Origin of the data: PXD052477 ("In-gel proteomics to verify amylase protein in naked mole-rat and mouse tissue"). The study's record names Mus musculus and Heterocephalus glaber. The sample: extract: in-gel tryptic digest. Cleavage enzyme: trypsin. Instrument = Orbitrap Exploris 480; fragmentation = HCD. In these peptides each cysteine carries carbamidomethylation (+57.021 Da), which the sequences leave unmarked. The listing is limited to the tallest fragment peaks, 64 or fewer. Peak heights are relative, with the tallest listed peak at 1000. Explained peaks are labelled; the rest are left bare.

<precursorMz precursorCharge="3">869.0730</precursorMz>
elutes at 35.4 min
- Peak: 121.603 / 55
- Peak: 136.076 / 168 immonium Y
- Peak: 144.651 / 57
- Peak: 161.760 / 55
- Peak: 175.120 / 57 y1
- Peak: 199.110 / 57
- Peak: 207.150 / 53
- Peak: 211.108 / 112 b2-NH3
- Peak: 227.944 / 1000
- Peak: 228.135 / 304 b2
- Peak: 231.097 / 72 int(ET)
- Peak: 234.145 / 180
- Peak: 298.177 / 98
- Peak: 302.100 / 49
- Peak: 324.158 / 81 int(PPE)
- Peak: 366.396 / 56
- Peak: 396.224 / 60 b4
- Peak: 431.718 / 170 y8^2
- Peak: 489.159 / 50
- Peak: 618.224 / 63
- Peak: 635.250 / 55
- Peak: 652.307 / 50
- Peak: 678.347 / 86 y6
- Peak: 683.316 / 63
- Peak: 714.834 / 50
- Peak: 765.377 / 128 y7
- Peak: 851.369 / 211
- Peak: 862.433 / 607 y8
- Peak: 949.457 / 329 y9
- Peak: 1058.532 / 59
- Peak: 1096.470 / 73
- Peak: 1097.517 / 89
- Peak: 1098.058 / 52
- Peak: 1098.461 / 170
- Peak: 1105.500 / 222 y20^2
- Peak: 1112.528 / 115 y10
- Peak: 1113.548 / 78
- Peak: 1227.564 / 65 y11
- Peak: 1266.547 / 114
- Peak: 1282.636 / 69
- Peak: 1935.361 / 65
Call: VQPAPPELNSESEDYSPSSSETVR
Confidence: 90%
PTMs: none | Molecular formula: C109H169N29O45 | Precursor mass error: +5.5 ppm | Share of listed intensity explained: 46% | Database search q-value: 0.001 | Measured neutral mass: 2604.197 Da